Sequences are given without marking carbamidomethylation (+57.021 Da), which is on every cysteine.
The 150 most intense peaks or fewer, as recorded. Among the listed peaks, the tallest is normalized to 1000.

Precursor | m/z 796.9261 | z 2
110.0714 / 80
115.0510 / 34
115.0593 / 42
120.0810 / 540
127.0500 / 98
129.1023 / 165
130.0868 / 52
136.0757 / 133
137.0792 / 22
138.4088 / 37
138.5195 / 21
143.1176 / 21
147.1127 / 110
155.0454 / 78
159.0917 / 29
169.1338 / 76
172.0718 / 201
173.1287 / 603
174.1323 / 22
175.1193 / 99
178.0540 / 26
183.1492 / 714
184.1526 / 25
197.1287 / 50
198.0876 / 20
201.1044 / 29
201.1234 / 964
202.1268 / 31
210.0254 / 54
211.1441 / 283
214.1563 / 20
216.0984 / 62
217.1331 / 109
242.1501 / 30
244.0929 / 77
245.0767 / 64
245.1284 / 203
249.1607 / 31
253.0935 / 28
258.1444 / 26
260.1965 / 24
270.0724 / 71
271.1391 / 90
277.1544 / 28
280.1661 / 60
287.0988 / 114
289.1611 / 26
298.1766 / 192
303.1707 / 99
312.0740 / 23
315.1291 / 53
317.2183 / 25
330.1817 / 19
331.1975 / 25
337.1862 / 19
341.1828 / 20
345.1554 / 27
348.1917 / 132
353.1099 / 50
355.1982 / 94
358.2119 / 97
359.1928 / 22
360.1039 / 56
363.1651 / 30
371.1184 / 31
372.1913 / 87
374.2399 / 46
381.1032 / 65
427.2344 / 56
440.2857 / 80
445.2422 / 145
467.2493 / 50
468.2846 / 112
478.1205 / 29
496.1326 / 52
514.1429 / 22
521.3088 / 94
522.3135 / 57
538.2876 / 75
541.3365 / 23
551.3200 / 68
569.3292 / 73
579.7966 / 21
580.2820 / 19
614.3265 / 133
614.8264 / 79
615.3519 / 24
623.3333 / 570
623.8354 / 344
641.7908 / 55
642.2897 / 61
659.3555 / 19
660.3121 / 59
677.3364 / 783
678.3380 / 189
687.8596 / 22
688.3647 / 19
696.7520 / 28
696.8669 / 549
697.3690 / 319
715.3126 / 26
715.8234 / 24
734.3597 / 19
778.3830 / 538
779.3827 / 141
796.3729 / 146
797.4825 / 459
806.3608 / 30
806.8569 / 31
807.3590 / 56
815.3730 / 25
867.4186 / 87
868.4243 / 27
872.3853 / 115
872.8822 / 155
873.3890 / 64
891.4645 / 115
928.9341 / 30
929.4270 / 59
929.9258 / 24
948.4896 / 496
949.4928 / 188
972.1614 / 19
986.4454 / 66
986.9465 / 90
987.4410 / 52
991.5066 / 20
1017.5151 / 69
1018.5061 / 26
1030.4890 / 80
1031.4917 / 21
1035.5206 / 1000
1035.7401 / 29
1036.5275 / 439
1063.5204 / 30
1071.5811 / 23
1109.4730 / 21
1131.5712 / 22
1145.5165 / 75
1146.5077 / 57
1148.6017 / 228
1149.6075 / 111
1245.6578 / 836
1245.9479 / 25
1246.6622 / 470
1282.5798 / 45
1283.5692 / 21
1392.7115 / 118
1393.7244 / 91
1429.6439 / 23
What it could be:
1. TVFPISGLTPYQNR - 0.99
Precursor mass error: +1.1 ppm | Explained intensity: 69% | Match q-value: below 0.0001 | Protein's organism: Nematostella vectensis | Measured neutral mass: 1591.838 Da | Order not fixed by the main ion series: T1-V2, Y11-Q12
Identified fragments: 1035.5206 is y_9, 201.1234 is b_2, 1245.6578 is y_11, 677.3364 is y_5, 183.1492 is int(PI-28), 173.1287 is a_2, 623.3333 is y_11^2, 696.8669 is y_12^2, 120.0810 is Imm-F, 778.3830 is y_6, 948.4896 is y_8, 1246.6622 is y_11 iso1, 1036.5275 is y_9 iso1, 623.8354 is y_11^2 iso1, 697.3690 is y_12^2 iso1, 211.1441 is int(PI), 1148.6017 is y_10, 245.1284 is int(FP), 298.1766 is int(PIS), 678.3380 is y_5 iso1, 949.4928 is y_8 iso1, 445.2422 is b_4, 779.3827 is y_6 iso1, 614.3265 is y_11-18^2, 136.0757 is Imm-Y, 348.1917 is b_3, 891.4645 is y_7, 468.2846 is int(PISGL), 1149.6075 is y_10 iso1, 217.1331 is int(FP-28), 175.1193 is y_1, 358.2119 is int(FPI), 355.1982 is int(PISG), 614.8264 is y_11-18^2 iso1, 569.3292 is int(PISGLT), 1017.5151 is y_9-18, 280.1661 is int(PIS-18), 660.3121 is y_5-17, 427.2344 is b_4-18, 202.1268 is b_2 iso1, 289.1611 is y_2, 258.1444 is int(ISG), 184.1526 is int(PI-28) iso1, 359.1928 is int(SGLT), 137.0792 is Imm-Y iso1, 174.1323 is a_2 iso1, 687.8596 is y_12-18^2, 1131.5712 is y_10-17, 580.2820 is y_4, 688.3647 is y_12-18^2 iso1, 330.1817 is b_3-18

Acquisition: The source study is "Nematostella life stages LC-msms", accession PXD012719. Sample from Nematostella vectensis. Digestion protease: trypsin. Fragment spectra were generated by HCD and measured on Q Exactive.